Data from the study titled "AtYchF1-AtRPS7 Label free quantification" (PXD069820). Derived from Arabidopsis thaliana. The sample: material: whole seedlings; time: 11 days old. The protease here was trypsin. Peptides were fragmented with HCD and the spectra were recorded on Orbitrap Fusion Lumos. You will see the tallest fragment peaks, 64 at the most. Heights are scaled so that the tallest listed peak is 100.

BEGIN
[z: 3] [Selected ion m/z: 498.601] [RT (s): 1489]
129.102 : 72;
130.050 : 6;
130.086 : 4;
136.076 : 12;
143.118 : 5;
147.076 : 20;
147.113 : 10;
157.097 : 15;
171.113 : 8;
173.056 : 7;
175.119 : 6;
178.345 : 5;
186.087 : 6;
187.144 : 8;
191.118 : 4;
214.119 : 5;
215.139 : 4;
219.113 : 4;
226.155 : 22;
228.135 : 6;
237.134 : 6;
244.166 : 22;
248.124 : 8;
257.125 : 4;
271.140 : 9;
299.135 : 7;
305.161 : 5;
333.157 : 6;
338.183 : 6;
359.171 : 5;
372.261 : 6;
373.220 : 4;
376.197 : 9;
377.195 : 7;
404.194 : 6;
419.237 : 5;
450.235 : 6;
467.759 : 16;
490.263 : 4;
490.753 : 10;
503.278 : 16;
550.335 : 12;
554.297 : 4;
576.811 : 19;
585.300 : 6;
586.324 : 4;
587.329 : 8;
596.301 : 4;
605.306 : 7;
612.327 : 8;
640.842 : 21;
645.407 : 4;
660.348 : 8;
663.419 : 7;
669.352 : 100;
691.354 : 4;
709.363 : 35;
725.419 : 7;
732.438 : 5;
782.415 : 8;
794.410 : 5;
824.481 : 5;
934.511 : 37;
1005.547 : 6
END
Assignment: (+43.01)-LGGAFAPKPSSGPHK (0.70); alternatively (+43.01)-LGGAFAPKPSSGHPK (0.05)
The peaks leave doubt about the order of one residue pair.
Observed mass: 1492.781 Da
Peak labels (best match): a1 = 129.102, y1-NH3 = 130.086, y1 = 147.113, b1 = 157.097, internal GGA = 186.087, y3++ = 191.118, b2 = 214.119, internal AF = 219.113, internal PK = 226.155, b3 = 271.140, internal GGAF = 333.157, y8++ = 419.237, y9++ = 467.759, y10++ = 503.278, internal PKPSSG = 554.297, y11++ = 576.811, y12++ = 612.327, y13++ = 640.842, y14-H2O++ = 660.348, y14++ = 669.352, y7-H2O = 691.354, y7 = 709.363, y9 = 934.511, y10 = 1005.547